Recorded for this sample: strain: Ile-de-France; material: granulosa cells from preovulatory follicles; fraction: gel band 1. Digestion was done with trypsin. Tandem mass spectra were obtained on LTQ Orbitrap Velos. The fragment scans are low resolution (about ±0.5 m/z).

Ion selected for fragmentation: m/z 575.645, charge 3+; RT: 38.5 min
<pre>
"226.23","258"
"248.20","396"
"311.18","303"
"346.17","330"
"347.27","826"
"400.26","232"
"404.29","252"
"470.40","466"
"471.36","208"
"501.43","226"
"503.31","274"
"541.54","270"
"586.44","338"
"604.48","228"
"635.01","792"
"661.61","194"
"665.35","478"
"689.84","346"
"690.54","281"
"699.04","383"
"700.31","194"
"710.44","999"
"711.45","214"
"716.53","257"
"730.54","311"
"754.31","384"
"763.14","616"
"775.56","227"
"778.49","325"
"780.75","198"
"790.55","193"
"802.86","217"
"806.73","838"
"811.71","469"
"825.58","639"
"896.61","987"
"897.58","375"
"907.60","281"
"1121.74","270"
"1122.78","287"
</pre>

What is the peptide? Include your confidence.
LSQKFPKADFTDVTK, confident, 99%

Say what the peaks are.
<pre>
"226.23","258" ?
"248.20","396" y2
"311.18","303" b3-H2O
"346.17","330" ?
"347.27","826" y3
"400.26","232" ?
"404.29","252" y7-H2O++
"470.40","466" ?
"471.36","208" ?
"501.43","226" ?
"503.31","274" ?
"541.54","270" ?
"586.44","338" b5-H2O
"604.48","228" b5
"635.01","792" y11++
"661.61","194" ?
"665.35","478" ?
"689.84","346" b12++
"690.54","281" ?
"699.04","383" y12++
"700.31","194" ?
"710.44","999" y6
"711.45","214" y6 13C
"716.53","257" ?
"730.54","311" b13-H2O++
"754.31","384" ?
"763.14","616" y13++
"775.56","227" ?
"778.49","325" ?
"780.75","198" ?
"790.55","193" ?
"802.86","217" ?
"806.73","838" y14++
"811.71","469" ?
"825.58","639" y7
"896.61","987" y8
"897.58","375" y8 13C
"907.60","281" ?
"1121.74","270" y10
"1122.78","287" ?
</pre>

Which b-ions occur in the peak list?
b5 and b12.